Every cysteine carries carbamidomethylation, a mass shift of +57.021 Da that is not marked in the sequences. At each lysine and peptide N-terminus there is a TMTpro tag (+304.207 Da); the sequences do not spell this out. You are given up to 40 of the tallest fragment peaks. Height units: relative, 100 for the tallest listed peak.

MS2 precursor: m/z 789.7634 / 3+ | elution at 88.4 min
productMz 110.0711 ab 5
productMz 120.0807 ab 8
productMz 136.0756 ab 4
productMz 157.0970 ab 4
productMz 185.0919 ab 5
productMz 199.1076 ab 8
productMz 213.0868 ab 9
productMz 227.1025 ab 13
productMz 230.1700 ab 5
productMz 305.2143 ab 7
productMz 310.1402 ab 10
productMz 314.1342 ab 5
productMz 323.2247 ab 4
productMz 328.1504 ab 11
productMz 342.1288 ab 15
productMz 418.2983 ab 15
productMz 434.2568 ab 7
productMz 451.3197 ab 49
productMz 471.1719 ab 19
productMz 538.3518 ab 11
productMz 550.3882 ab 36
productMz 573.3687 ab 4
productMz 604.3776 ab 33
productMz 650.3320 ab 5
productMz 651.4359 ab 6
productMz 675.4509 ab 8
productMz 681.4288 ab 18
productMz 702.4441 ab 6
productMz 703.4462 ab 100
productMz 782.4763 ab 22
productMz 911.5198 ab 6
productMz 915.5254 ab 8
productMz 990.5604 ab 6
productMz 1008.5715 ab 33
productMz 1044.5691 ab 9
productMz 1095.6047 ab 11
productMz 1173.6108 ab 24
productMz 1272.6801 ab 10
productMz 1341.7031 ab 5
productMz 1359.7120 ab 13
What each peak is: internal SP-CO (157.10), internal SP (185.09), internal PE-CO (199.11), internal PD (213.09), internal PE (227.10), tag ion (305.21), internal PET-H2O (310.14), internal SPE (314.13), internal PET (328.15), internal PDE (342.13), b1 (418.30), y1 (451.32), internal PDEE (471.17), y2 (550.39), b2 (604.38), a3 (675.45), y3 (681.43), b3 (703.45), y4 (782.48), y5 (911.52), b5 (915.53), y6-H2O (990.56), y6 (1008.57), b6 (1044.57), y7 (1095.60), b7 (1173.61), b8 (1272.68), b9-H2O (1341.70), b9 (1359.71)
Plausible peptides:
- LWVPDEEVSPETMVK: 0.99
Modified residues: only the fixed ones
Calculated mass: 2366.2689 Da
Mass error: -0.2 ppm
Explained intensity: 89%
Backbone bonds with an ion: 13 of 14
Observed mass: 2366.268 Da

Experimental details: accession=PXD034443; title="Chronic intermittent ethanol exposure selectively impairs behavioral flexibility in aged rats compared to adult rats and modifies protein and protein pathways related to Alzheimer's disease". Sample origin: Rattus norvegicus. Recorded for this sample: material: hippocampus; time: aged (70 weeks old at start); tmt mix: ethanol gavage and water gavage rats; fraction: 24. Peptides were generated by digestion with trypsin. Recorded on Q Exactive HF.